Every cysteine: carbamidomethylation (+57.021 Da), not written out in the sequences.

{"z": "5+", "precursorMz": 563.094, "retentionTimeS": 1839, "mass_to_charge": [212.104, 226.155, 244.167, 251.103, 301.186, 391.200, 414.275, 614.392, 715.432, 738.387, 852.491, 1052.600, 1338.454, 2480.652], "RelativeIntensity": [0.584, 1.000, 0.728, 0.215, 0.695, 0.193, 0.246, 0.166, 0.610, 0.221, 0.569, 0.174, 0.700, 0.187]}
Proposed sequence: FKDYIAM[Oxidation]PKPNM[Oxidation]YQSLHTTVIGPK - fairly high
Mods: oxidation on M7 and oxidation on M12
Elemental formula: C128H199N31O36S2
Bonds covered: 9 of 23
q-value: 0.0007
Protein match: GTP pyrophosphokinase (relA, O54408)
Precursor neutral mass: 2810.434 Da
Order taken from the database: F1-D3, Y4-A6, M7-Q14, S15-L16, T19-V20, P23-K24
Matched peaks: 226.155 = y_2-H2O, 244.167 = y_2, 301.186 = y_3, 715.432 = y_7, 212.104 = internal-PN, 852.491 = y_8, 414.275 = y_4, 738.387 = b_6, 391.200 = b_3, 1052.600 = y_10, 614.392 = y_6

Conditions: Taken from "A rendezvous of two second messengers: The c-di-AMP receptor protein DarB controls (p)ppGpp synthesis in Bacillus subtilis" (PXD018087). This sample is of Bacillus subtilis subsp. subtilis str. 168 origin. Sample conditions: strain: 168; material: affinity pull-down eluate; extract: SDS-PAGE gel band, in-gel trypsin digest. The proteins were cleaved with trypsin. Fragmentation technique: HCD.